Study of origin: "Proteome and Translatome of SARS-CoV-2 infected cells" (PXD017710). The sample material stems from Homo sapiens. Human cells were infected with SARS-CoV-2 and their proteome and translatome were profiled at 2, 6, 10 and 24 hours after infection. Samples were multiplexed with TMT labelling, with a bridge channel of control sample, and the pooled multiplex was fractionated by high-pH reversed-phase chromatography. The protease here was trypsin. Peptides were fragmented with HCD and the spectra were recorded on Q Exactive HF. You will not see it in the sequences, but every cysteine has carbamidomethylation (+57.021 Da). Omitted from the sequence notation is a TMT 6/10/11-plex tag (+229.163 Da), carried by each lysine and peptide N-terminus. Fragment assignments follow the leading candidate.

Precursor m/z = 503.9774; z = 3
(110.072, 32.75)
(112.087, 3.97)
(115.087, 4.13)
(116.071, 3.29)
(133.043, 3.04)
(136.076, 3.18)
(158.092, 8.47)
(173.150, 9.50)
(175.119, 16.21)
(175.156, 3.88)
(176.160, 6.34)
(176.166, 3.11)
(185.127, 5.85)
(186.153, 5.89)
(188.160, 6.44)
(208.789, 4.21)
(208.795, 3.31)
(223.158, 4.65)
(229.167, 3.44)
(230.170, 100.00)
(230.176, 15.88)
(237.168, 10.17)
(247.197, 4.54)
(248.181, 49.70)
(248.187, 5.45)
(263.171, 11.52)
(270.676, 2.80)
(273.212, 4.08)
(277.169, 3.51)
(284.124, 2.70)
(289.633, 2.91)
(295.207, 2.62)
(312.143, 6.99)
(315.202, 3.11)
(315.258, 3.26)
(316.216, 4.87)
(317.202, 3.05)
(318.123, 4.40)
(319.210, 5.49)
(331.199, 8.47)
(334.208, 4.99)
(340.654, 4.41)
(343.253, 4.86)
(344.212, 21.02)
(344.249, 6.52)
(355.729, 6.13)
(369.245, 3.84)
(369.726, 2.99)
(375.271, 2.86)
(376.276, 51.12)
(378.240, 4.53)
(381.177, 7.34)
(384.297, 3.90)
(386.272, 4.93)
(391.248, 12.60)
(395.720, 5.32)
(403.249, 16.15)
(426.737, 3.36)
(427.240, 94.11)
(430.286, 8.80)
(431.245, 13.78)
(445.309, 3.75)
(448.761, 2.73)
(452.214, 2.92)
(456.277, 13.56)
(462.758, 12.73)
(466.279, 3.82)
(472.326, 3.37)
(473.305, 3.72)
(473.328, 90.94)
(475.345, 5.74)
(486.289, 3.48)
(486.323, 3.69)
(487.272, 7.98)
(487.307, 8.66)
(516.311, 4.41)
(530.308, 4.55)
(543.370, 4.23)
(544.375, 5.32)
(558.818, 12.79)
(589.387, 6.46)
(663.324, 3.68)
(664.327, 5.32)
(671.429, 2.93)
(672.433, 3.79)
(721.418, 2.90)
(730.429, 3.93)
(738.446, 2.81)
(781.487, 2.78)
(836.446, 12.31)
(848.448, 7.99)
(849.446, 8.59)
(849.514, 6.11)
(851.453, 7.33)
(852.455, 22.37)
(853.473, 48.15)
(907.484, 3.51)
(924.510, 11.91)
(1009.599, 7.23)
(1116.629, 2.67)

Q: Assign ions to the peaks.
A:
imm. R-NH3	112.087
whole tag	230.170
y2++	237.168
b3-NH3++	277.169
internal-PAD	284.124
b4++	334.208
b5++	369.726
y1+	376.276
internal-PPAD	381.177
b1+	386.272
b6++	427.240
a2+	445.309
internal-PPADA	452.214
b2-NH3+	456.277
b7++	462.758
b2+	473.305
y2+	473.328
b9-H2O++	558.818
b5-NH3+	721.418
b5+	738.446
b6-NH3+	836.446
b6+	853.473
b7-NH3+	907.484
b7+	924.510
b9-H2O+	1116.629

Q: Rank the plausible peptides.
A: RSPPADAIPK
Conf.: 99%